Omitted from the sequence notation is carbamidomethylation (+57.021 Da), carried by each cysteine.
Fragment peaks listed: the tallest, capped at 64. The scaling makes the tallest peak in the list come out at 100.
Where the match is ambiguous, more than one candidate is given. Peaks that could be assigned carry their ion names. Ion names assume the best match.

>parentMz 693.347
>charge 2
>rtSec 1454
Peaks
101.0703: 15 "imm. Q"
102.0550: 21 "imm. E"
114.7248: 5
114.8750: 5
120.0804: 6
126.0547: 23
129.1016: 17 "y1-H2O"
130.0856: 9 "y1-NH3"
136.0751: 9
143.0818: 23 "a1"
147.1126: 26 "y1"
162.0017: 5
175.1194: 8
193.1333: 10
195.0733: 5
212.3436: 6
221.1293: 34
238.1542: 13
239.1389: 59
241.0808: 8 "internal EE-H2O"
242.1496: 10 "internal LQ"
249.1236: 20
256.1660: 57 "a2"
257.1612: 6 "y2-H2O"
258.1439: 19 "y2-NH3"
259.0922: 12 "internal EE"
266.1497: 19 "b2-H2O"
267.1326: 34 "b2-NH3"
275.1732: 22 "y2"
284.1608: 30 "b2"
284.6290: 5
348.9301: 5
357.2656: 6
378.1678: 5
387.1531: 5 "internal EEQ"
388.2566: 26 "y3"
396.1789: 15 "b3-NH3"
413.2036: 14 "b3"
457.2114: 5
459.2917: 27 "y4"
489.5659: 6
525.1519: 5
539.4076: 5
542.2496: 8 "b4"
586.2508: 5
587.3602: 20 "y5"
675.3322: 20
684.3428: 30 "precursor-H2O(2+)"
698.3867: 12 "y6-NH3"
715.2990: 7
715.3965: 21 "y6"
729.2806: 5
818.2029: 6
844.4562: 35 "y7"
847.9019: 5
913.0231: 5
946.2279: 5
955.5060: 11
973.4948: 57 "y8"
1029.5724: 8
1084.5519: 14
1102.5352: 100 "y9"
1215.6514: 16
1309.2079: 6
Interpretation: [+42.0106]-QLEEEQQALQK
Match probability: 0.99
Molecular formula: C58H96N16O23
Calculated monoisotopic mass: 1384.6834 Da
Intensity explained: 66%
Bond coverage: 9 of 10
From protein: Tropomyosin beta chain (TPM2, P07951)
Protein positions: 38-48
Species: Homo sapiens
Neutral mass: 1384.679 Da
Order not fixed by the main ion series: Q1-L2

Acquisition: In terms of species, the sample is from Homo sapiens. Protease: trypsin. The technique used to fragment the peptides was HCD.